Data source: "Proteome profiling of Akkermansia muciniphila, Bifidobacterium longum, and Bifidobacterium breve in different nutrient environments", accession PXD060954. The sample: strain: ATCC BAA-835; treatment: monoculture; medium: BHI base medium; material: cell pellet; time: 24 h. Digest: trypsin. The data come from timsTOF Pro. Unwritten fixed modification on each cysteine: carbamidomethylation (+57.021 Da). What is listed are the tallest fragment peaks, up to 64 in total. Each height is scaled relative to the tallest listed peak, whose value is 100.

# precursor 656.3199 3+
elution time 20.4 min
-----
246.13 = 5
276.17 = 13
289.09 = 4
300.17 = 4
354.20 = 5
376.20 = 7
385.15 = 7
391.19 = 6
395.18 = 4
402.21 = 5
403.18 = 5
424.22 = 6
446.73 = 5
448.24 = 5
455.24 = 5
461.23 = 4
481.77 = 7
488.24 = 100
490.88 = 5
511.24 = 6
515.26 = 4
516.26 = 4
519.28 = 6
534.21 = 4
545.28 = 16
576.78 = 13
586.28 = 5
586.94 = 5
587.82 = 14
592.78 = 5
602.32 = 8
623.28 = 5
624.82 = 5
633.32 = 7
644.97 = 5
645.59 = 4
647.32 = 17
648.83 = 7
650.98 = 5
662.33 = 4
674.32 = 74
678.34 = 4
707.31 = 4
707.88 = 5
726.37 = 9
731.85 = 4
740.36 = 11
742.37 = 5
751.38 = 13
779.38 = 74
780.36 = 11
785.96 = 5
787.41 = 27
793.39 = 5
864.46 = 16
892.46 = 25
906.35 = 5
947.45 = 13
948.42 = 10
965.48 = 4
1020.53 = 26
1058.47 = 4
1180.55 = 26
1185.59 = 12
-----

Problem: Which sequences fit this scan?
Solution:
1. GNNHSLGVIQCLWPDTR, near certain

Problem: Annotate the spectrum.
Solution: 276.17 -> y2+, 391.19 -> y3+, 446.73 -> b9++, 488.24 -> y4+, 515.26 -> int IQCL, 586.28 -> y9-NH3++, 623.28 -> b6+, 647.32 -> b12++, 674.32 -> y5+, 731.85 -> b13-NH3++, 740.36 -> b13++, 751.38 -> a8+, 779.38 -> b8+, 787.41 -> y6+, 864.46 -> a9+, 892.46 -> b9+, 947.45 -> y7+, 1020.53 -> b10+, 1058.47 -> y8-NH3+, 1180.55 -> b11+